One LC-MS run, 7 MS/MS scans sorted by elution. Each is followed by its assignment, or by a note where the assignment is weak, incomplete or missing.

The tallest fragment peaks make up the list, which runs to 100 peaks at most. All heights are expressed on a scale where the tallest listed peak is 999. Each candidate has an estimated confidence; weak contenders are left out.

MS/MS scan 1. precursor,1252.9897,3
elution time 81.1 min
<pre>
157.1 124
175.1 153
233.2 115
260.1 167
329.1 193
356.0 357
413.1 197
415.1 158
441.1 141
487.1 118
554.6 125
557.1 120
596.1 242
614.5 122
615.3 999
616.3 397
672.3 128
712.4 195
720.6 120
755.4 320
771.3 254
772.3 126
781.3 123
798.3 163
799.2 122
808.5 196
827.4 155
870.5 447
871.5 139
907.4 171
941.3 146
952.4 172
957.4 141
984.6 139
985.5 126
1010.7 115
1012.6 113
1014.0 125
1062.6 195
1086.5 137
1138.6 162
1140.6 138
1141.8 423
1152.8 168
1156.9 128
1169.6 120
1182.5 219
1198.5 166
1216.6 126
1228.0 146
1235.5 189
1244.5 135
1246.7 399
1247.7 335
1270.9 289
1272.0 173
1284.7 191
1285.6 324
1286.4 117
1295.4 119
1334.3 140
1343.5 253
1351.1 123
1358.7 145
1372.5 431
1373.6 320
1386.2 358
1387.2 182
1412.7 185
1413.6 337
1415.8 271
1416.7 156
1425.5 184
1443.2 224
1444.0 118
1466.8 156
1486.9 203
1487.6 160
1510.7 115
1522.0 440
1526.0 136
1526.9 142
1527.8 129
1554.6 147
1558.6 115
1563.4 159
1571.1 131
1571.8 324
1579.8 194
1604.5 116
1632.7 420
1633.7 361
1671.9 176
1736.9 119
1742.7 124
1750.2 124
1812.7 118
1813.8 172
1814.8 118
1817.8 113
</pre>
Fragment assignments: {"615.3": "y(5)", "870.5": "b(8)", "1522.0": "b(28)++", "1372.5": "b(14)", "1632.7": "b(16)", "1246.7": "precursor-H2O+++", "616.3": "y(5) 13C", "1633.7": "b(16) 13C", "1285.6": "b(13)", "1373.6": "b(14) 13C", "755.4": "b(7)", "1415.8": "b(26)++", "1062.6": "y(18)++ or y(29)+++", "329.1": "b(3)", "1284.7": "y(11)", "1412.7": "y(12)", "260.1": "y(2)", "827.4": "y(7)", "941.3": "b(9)", "1358.7": "b(25)++", "1526.9": "y(13) 13C", "441.1": "b(4)-NH3", "871.5": "b(8) 13C", "1526.0": "y(13)", "1014.0": "y(17)++ or b(20)-H2O++", "1169.6": "y(10)", "1286.4": "b(13) 13C"}
Suggested sequence: RGDEIALDASISGSPYPTITWIKDENVIVPEEIK with an M+1 precursor, firm
Molecular formula: C168H267N41O56

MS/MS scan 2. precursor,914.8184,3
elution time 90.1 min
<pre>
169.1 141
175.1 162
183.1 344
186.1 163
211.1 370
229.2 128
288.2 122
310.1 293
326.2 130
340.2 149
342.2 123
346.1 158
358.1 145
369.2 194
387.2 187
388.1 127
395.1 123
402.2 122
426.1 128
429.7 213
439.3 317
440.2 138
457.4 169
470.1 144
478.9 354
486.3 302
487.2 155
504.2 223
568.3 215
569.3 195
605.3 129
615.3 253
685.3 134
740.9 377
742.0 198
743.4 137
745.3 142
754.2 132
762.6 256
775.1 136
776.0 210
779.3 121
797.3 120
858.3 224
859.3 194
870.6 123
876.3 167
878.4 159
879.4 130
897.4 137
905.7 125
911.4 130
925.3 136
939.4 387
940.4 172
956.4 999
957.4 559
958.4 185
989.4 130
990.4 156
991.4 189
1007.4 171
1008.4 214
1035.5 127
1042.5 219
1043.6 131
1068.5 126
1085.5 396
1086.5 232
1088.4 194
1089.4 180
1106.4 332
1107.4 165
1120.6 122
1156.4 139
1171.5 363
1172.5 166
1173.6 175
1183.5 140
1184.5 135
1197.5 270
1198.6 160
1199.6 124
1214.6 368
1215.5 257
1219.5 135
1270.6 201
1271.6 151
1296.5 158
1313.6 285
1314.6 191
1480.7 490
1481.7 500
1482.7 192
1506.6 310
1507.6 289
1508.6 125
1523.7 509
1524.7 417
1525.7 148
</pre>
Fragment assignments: {"956.4": "y(8)", "957.4": "y(8) 13C", "1523.7": "y(13)", "1524.7": "y(13) 13C", "1085.5": "y(9)", "939.4": "y(8)-NH3", "1214.6": "y(10)", "478.9": "y(8)++", "1106.4": "b(11)", "486.3": "y(4)", "1313.6": "y(11)", "1197.5": "y(10)-NH3", "1215.5": "y(10) 13C", "762.6": "y(13)++", "615.3": "y(5)", "1086.5": "y(9) 13C", "858.3": "b(9)-H2O", "504.2": "b(5)", "369.2": "y(3)-H2O", "1088.4": "b(11)-H2O", "1314.6": "y(11) 13C", "387.2": "y(3)", "940.4": "y(8)-NH3 13C", "1007.4": "b(10)", "876.3": "b(9)", "1107.4": "b(11) 13C", "186.1": "b(2)", "175.1": "y(1)", "1198.6": "y(10)-NH3 13C", "346.1": "b(3)", "990.4": "b(10)-NH3 or y(17)++", "745.3": "b(8)-H2O", "1219.5": "b(12)", "989.4": "b(10)-H2O", "605.3": "b(6)", "1068.5": "y(9)-NH3", "288.2": "y(2)"}
Suggested sequence: GQC[Carbamidomethyl]SATASLMVLPLVEEPSR[Deamidated]EVVLR, good
Molecular formula: C117H200N32O39S2 | Precursor error: +8.8 ppm

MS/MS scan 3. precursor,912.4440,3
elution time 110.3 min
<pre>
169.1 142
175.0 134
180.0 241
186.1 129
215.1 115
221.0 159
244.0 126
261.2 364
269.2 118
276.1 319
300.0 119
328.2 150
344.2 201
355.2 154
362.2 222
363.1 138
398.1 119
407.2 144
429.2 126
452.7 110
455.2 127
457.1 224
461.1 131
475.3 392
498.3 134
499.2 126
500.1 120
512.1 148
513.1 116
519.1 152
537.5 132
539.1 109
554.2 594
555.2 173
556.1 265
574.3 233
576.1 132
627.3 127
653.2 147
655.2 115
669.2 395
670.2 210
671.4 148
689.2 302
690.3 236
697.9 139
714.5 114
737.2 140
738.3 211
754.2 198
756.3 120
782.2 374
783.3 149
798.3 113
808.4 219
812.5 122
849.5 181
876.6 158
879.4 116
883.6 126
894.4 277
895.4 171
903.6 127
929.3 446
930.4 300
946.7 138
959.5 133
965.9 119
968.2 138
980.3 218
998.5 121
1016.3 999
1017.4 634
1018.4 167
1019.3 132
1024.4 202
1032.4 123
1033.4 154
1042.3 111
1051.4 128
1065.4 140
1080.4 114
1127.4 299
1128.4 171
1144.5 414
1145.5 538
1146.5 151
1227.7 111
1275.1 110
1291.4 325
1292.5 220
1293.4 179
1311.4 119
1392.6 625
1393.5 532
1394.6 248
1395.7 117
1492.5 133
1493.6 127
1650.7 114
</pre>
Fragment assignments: {"1016.3": "y(8)", "1017.4": "y(8) 13C", "1392.6": "y(11)", "554.2": "y(4)", "1393.5": "y(11) 13C", "929.3": "y(7)", "1144.5": "y(9)", "669.2": "y(5)", "475.3": "b(4)", "782.2": "y(6)", "261.2": "b(2)", "1291.4": "y(10)", "276.1": "y(2)", "689.2": "b(6)", "930.4": "y(7) 13C", "1127.4": "y(9)-NH3", "574.3": "b(5)", "362.2": "b(3)", "1292.5": "y(10) 13C", "670.2": "y(5) 13C", "1024.4": "y(18)++", "555.2": "y(4) 13C", "1128.4": "y(9)-NH3 13C", "783.3": "y(6) 13C", "407.2": "y(3)", "175.0": "y(1)", "1311.4": "y(23)++"}
Suggested sequence: IM[Oxidation]TLVDPN[Deamidated]GQGTVTFQSFIDFMTR, tentative or IM[Oxidation]TLVDPNGQGTVTFQSFIDFMTR with an M+1 precursor, speculative or IM[Oxidation]TLVDPNGQGTVTFQ[Deamidated]SFIDFMTR, speculative or IM[Oxidation]TLVDPNGQ[Deamidated]GTVTFQSFIDFMTR, speculative

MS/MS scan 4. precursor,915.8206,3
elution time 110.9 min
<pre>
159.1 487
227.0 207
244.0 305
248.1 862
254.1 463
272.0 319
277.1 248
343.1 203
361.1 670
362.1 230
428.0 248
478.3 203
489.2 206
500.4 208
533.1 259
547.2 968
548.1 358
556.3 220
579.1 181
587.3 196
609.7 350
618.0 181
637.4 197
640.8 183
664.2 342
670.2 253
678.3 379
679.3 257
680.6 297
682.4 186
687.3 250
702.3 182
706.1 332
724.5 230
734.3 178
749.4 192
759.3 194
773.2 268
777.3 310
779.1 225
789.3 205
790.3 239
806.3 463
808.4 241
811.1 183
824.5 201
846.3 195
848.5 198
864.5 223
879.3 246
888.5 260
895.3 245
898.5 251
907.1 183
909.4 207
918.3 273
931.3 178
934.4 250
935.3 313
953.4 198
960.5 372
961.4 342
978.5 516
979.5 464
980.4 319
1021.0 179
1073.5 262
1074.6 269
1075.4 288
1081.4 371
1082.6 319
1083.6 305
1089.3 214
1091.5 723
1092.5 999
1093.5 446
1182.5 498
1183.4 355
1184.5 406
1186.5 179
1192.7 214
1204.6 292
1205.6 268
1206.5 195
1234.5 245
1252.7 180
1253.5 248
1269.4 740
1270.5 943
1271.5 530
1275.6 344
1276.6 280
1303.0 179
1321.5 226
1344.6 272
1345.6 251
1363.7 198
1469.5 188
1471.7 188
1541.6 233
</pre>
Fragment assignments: {"547.2": "y(4)", "248.1": "y(2)", "1269.4": "y(10)", "1091.5": "b(10)", "361.1": "y(3)", "978.5": "b(9)", "1182.5": "y(9)", "159.1": "Imm-W", "806.3": "y(6)", "678.3": "y(5)", "1081.4": "y(8)", "548.1": "y(4) 13C", "1183.4": "y(9) 13C", "1275.6": "b(12)", "664.2": "b(5)", "1082.6": "y(8) 13C", "777.3": "b(6)", "1204.6": "b(11)", "1276.6": "b(12) 13C", "1344.6": "b(13)-H2O", "1205.6": "b(11) 13C", "1073.5": "b(10)-H2O", "1345.6": "b(13)-H2O 13C", "934.4": "y(7)", "362.1": "y(3) 13C", "1192.7": "b(21)++", "909.4": "precursor-H2O+++", "343.1": "y(3)-H2O", "759.3": "b(6)-H2O", "749.4": "a(6)", "1469.5": "y(12)", "1186.5": "b(11)-H2O"}
Suggested sequence: KYSVWIGGSILASLSTFQQMWITK with an M+1 precursor, fair or KYSVWIGGSILASLSTFQ[Deamidated]QMWITK, speculative

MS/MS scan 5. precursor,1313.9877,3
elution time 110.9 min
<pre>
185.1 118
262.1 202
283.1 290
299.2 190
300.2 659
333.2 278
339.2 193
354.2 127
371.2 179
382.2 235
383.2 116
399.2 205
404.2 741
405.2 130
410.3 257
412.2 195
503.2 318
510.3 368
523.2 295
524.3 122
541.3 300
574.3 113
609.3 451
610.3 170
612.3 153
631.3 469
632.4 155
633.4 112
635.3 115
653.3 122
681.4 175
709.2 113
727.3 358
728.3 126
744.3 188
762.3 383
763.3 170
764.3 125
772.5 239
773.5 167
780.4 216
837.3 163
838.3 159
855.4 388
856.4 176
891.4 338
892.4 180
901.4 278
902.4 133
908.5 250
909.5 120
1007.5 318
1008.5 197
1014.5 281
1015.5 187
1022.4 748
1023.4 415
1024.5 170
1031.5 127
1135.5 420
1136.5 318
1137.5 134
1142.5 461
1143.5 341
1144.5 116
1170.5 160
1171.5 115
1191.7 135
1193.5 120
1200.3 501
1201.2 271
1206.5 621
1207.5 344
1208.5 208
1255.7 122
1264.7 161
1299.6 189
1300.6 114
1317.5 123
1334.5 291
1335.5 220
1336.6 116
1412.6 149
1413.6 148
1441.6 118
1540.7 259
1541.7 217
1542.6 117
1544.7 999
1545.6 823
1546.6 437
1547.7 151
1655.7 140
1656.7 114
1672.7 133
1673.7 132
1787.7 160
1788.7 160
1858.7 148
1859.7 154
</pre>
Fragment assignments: {"1544.7": "y(15)", "1545.6": "y(15) 13C", "1022.4": "y(10)", "404.2": "y(4)", "300.2": "b(3)", "1206.5": "y(12)", "1200.3": "y(23)++", "631.3": "y(7)", "1135.5": "y(11)", "1023.4": "y(10) 13C", "762.3": "y(8)", "1207.5": "y(12) 13C", "891.4": "y(9)", "503.2": "y(5)", "1136.5": "y(11) 13C", "1007.5": "b(10)", "1334.5": "y(13)", "333.2": "y(3)", "1540.7": "b(14)", "908.5": "b(9)", "1335.5": "y(13) 13C", "1541.7": "b(14) 13C", "780.4": "b(8)", "399.2": "b(4)", "262.1": "y(2)", "1008.5": "b(10) 13C", "1299.6": "b(12)", "744.3": "y(8)-H2O", "892.4": "y(9) 13C", "371.2": "a(4)", "681.4": "b(7)", "1788.7": "y(17) 13C", "1787.7": "y(17)", "1170.5": "b(11)", "632.4": "y(7) 13C", "1412.6": "b(13)", "1413.6": "b(13) 13C", "1672.7": "y(16)", "1673.7": "y(16) 13C", "405.2": "y(4) 13C", "653.3": "a(7)", "909.5": "b(9) 13C", "185.1": "b(2)", "1171.5": "b(11) 13C", "1300.6": "b(12) 13C", "574.3": "y(6)"}
Suggested sequence: AIDVPGQVQVYELQPSNLEADQPLQAIMEMGAVAADK with an M+1 precursor, speculative or AIDVPGQVQVYELQPSNLEADQPLQ[Deamidated]AIMEMGAVAADK, speculative or AIDVPGQVQVYELQPSNLEADQ[Deamidated]PLQAIMEMGAVAADK, speculative or AIDVPGQVQVYELQPSN[Deamidated]LEADQPLQAIMEMGAVAADK, speculative

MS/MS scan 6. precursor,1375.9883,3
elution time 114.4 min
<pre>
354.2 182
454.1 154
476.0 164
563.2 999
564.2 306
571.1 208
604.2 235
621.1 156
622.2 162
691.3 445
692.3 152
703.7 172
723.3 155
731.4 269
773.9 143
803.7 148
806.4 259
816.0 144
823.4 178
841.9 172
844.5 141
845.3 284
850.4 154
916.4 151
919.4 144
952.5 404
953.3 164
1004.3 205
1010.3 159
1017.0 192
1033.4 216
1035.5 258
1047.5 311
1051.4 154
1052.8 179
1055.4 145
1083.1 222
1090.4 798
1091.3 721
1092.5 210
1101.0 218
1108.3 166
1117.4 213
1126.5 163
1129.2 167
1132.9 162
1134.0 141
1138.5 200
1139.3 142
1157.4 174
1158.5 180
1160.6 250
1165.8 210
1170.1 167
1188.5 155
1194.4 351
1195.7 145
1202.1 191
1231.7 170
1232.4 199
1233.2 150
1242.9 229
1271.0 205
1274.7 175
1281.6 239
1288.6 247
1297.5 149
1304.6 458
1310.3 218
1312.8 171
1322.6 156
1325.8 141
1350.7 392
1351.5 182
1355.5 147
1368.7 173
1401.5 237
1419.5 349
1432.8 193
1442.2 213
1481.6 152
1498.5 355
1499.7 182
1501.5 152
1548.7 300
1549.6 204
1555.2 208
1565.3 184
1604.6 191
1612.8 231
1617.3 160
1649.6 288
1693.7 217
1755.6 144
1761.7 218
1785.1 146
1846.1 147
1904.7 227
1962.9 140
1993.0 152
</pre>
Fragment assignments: {"563.2": "y(4)", "1090.4": "y(9)", "1304.6": "y(11)", "691.3": "y(5)", "952.5": "b(16)++", "1419.5": "y(12)", "564.2": "y(4) 13C", "1548.7": "y(13)", "806.4": "y(6)", "604.2": "b(5)", "1083.1": "b(18)++", "1761.7": "y(30)++", "1033.4": "y(8)", "1117.4": "b(10)", "1549.6": "y(13) 13C", "1126.5": "b(19)++", "692.3": "y(5) 13C", "919.4": "y(7)"}
Suggested sequence: HLPQQPTLSDMTMYEMNFSLLVEDTLGNIDQPQYR with an M+1 precursor, fair

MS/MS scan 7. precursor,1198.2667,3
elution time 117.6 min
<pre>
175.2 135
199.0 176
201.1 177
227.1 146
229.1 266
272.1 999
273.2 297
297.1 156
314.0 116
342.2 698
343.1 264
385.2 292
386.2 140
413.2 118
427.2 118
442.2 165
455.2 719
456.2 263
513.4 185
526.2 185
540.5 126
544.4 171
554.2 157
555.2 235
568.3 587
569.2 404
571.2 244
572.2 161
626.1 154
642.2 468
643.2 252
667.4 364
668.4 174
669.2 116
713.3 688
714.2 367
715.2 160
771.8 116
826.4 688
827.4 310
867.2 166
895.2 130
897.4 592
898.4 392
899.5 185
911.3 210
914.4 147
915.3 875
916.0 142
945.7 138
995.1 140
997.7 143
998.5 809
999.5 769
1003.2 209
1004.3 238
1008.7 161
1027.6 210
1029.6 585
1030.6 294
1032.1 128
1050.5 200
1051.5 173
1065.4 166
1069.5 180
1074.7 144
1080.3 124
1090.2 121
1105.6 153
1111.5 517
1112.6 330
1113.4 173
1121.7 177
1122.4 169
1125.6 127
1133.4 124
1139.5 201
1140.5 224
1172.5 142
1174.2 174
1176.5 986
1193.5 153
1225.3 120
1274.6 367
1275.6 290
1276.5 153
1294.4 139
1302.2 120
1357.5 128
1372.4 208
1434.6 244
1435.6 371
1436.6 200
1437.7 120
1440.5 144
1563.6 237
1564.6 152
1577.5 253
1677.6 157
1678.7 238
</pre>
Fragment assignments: {"272.1": "y(2)", "998.5": "y(9)", "455.2": "b(4)", "342.2": "b(3)", "713.3": "y(6)", "826.4": "y(7)", "897.4": "y(8)", "568.3": "b(5)", "1111.5": "y(10)", "642.2": "y(5)", "898.4": "y(8) 13C", "714.2": "y(6) 13C", "1274.6": "y(11)", "667.4": "b(6)", "1112.6": "y(10) 13C", "827.4": "y(7) 13C", "385.2": "y(3)", "1275.6": "y(11) 13C", "229.1": "b(2)", "456.2": "b(4) 13C", "643.2": "y(5) 13C", "1434.6": "y(12)", "1563.6": "y(13)", "1003.2": "y(17)++", "1139.5": "b(11)", "1050.5": "b(10)-H2O", "513.4": "y(4)", "201.1": "a(2)", "668.4": "b(6) 13C", "1677.6": "y(14)", "1564.6": "y(13) 13C", "175.2": "y(1)", "427.2": "a(4)"}
Suggested sequence: DLILLVNDTAAVAYDPTENEC[Carbamidomethyl]YLTALAEQIPR with an M+1 precursor, tentative or DLILLVNDTAAVAYDPTEN[Deamidated]EC[Carbamidomethyl]YLTALAEQIPR, speculative or DLILLVN[Deamidated]DTAAVAYDPTENEC[Carbamidomethyl]YLTALAEQIPR, speculative

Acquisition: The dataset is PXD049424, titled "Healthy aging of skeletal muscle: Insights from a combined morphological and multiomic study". The biological material was derived from Homo sapiens. The sample: material: skeletal muscle biopsy; clinical group: healthy (no neuromuscular disorder); extract: whole tissue protein lysate, tryptic digest. The proteins underwent trypsin digestion. Data were collected with HCD fragmentation on Orbitrap Fusion Lumos. Low-resolution MS/MS; allow 0.5 m/z on fragment masses.